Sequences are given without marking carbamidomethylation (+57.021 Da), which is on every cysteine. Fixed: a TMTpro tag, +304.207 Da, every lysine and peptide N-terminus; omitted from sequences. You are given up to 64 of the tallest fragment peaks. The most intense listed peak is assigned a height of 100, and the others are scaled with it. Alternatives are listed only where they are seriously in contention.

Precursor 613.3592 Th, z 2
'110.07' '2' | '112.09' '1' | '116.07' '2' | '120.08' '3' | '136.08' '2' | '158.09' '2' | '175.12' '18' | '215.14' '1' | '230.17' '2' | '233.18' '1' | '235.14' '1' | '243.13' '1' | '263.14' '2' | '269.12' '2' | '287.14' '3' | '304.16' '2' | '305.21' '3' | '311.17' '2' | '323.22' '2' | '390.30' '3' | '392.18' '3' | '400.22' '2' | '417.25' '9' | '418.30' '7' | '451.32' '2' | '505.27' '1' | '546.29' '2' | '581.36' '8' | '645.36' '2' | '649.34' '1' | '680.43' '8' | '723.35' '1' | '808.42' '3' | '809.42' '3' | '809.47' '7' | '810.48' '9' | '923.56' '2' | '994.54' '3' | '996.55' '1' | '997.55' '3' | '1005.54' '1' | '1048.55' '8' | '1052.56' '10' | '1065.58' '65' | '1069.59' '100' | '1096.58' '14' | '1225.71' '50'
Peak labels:
175.12  y1 +R
304.16  y2 +E
417.25  y3 +I
546.29  y4 +E
645.36  y5 +V
808.42  y6 +Y
418.30  b1 +I
581.36  b2 +Y
680.43  b3 +V
809.47  b4 +E
158.09  y1-NH3
287.14  y2-NH3
400.22  y3-NH3
390.30  a1
1225.71  prec
392.18  int. YVE
505.27  int. YVEI
112.09  imm(R-NH3)
136.08  imm(Y)
305.21  cleaved tag
Possible identities:
1. IYVEIER, probability 99%
Modified residues: only the fixed ones
Calculated mass: 1224.7039 Da
Mass error: -0.0 ppm
Backbone bonds with an ion: 6 of 6
Observed mass: 1224.704 Da

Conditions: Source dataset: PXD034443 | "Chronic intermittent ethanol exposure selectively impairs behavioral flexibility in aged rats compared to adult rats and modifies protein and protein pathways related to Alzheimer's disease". The biological material was derived from Rattus norvegicus. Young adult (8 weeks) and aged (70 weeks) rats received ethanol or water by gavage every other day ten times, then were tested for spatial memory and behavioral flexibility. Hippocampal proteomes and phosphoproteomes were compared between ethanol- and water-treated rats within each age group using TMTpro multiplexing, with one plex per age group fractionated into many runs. enzyme=trypsin. These spectra were measured on Q Exactive HF.